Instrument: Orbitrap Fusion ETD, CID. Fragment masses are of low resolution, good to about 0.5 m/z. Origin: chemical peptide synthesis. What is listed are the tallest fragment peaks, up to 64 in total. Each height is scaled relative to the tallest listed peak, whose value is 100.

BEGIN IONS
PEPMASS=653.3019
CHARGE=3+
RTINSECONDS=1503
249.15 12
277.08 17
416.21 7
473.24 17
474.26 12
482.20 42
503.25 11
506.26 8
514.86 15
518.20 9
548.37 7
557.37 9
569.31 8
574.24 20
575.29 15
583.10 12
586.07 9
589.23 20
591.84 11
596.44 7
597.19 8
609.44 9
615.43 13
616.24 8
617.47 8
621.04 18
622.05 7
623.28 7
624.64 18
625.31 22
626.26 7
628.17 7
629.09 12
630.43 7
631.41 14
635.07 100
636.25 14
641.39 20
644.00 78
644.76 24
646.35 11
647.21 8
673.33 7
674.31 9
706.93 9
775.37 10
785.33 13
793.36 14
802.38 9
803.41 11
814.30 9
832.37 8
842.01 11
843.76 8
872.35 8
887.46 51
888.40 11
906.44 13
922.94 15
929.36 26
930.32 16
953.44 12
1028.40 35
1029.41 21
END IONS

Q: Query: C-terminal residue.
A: K = lysine.

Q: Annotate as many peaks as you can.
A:
518.20 y4+
646.35 y5+ +Q
793.36 y6+ +F
953.44 y7+ +C(cam)
557.37 y8++ +C(cam)
706.93 y11++ +IGE
843.76 y13++ +HH
887.46 y14++ +S
922.94 y15++ +A
503.25 b9++
583.10 b10++ +C(cam)
785.33 b13++ +FQE
842.01 b14++ +I
906.44 b15++ +E
548.37 y8-H2O++
641.39 b6-H2O+ or y10-H2O++
775.37 y12++ or y6-H2O+

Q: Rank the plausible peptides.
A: LASHHIGEC(cam)C(cam)FQEIEK
Match confidence: 99%
Competing matches: none in contention

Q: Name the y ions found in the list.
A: y4, y5, y6, y7, y8, y11, y13, y14 and y15.